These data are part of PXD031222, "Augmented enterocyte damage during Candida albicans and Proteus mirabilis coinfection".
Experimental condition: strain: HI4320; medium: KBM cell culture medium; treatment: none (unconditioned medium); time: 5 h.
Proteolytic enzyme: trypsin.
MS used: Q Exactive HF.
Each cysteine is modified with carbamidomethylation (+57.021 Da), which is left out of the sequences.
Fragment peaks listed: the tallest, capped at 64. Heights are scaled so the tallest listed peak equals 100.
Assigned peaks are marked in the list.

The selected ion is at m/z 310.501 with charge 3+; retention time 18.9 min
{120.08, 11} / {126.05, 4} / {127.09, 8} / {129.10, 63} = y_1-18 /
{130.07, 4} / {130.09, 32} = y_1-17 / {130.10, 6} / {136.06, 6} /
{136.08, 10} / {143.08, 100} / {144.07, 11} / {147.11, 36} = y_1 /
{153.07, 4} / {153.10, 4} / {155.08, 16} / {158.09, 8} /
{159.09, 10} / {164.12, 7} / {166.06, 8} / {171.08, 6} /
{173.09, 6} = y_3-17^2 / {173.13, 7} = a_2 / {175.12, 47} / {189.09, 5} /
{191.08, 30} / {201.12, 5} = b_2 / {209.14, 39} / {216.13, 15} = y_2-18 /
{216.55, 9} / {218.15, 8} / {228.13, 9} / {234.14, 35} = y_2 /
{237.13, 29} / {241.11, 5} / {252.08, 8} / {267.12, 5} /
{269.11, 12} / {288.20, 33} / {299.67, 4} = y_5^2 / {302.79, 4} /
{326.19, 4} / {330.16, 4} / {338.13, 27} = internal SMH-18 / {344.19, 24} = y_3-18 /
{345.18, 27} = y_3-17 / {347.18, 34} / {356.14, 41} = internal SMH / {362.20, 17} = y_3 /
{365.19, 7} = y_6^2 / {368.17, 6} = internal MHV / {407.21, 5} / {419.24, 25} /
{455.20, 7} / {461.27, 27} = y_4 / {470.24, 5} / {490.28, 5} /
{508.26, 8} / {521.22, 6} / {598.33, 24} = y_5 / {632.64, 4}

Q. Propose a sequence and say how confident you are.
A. {"LSMHVQSK": "99%"}